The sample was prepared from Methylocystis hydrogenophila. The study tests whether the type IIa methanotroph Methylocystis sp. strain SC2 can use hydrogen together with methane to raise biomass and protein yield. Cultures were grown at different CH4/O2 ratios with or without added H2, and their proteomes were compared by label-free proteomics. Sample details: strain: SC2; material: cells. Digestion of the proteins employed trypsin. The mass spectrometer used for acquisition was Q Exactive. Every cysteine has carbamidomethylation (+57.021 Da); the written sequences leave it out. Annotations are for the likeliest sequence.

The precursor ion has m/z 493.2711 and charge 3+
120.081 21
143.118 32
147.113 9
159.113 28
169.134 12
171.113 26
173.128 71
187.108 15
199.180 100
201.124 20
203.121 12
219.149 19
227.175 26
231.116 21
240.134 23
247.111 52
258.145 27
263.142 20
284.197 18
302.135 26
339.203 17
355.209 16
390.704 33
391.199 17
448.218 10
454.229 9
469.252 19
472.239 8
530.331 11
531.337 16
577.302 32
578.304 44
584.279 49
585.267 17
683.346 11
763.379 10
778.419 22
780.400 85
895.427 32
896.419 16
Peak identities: y1 (147.113), y3 (355.209), y4 (469.252), y5 (584.279), y6 (683.346), y7 (780.400), y7++ (390.704), y8 (895.427), y8++ (448.218), b2 (227.175), b3 (284.197), y2-NH3 (201.124), y7-NH3 (763.379), a2 (199.180), internal IG-CO (143.118), internal SV-CO (159.113), internal IG (171.113), internal SV (187.108), internal GLS-H2O (240.134), internal GLS (258.145), internal SVD (302.135)
Call: IIGLSVDPVDNHAK, 99%
Elemental formula: C65H108N18O21; Share of listed intensity explained: 58%; Measured neutral mass: 1476.791 Da